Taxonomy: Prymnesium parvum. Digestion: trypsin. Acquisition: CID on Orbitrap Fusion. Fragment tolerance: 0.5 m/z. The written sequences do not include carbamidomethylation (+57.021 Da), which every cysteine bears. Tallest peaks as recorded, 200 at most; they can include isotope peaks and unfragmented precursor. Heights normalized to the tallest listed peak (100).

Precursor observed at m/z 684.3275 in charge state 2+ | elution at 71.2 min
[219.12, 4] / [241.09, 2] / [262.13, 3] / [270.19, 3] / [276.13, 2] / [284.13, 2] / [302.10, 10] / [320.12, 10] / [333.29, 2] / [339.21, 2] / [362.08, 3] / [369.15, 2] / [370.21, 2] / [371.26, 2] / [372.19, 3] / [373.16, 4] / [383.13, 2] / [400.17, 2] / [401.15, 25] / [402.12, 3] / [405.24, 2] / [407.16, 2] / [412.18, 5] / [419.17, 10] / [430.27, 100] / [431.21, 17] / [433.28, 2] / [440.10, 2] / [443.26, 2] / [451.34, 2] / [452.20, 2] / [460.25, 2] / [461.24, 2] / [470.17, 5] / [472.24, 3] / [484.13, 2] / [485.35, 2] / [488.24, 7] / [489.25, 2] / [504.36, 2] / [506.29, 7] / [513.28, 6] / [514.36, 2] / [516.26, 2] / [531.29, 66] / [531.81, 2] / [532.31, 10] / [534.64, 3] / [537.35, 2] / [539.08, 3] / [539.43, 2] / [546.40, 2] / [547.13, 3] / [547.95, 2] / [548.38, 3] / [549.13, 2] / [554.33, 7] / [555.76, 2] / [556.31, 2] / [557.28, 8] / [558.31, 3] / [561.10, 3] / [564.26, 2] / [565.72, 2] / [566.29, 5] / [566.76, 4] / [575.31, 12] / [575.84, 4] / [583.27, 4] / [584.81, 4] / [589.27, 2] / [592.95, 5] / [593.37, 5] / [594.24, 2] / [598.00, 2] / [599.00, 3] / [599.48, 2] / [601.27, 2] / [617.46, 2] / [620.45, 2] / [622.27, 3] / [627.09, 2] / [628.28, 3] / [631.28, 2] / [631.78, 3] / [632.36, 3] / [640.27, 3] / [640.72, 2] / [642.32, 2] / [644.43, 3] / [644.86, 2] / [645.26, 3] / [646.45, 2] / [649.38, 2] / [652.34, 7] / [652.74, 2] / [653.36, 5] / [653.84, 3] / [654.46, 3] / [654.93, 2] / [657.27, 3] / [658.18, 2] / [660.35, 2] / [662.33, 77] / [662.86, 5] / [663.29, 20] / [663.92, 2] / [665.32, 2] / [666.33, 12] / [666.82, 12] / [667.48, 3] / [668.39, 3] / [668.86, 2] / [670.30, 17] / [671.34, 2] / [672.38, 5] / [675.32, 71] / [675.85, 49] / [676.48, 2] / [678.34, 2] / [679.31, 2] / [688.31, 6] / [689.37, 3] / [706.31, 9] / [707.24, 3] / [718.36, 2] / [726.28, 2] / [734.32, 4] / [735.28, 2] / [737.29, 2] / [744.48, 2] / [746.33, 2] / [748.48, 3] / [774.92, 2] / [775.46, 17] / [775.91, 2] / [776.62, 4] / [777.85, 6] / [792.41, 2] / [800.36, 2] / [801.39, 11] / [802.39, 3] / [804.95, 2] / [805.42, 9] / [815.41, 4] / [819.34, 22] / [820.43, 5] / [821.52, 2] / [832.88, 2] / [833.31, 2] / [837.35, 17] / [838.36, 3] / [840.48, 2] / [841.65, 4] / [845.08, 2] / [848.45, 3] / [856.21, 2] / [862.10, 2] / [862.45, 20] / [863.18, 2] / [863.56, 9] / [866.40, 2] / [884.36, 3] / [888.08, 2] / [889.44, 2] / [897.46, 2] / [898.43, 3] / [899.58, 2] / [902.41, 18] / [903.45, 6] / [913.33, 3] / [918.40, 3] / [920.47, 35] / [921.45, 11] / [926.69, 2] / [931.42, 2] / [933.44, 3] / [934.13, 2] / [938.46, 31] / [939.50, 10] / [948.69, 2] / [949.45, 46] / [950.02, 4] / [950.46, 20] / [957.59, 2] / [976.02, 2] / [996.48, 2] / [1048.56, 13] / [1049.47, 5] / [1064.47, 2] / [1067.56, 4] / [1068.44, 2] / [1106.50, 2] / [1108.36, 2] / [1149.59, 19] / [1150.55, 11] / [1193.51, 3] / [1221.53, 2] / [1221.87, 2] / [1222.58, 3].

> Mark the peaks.
mz,ion
262.13,y2
430.27,y4
531.29,y5
662.33,y6
775.46,y7
862.45,y8
949.45,y9
1048.56,y10
1149.59,y11
219.12,b2
320.12,b3
419.17,b4
506.29,b5
593.37,b6
706.31,b7
837.35,b8
938.46,b9
1106.50,b11
513.28,y5-H2O
302.10,b3-H2O
401.15,b4-H2O
488.24,b5-H2O
688.31,b7-H2O
819.34,b8-H2O
920.47,b9-H2O
575.31,b6-H2O or y11++
675.32,p-H2O++
402.12,b4-H2O iso1
431.21,y4 iso1
489.25,b5-H2O iso1
514.36,y5-H2O iso1
594.24,b6 iso1
689.37,b7-H2O iso1
707.24,b7 iso1
820.43,b8-H2O iso1
838.36,b8 iso1
921.45,b9-H2O iso1
939.50,b9 iso1
1049.47,y10 iso1
1150.55,y11 iso1

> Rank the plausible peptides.
SMTVSSIMTPADK
Confidence in the match: 0.99
Close rivals: none in contention

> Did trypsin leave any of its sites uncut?
Missed sites: 0.

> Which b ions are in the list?
b2, b3, b4, b5, b6, b7, b8, b9 and b11.

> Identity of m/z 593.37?
m/z 593.37 = b6; the first 6 residues (SMTVSS), charge 1+.

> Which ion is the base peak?
The m/z 430.27 peak is y4, meaning the last 4 residues (PADK), charge 1+.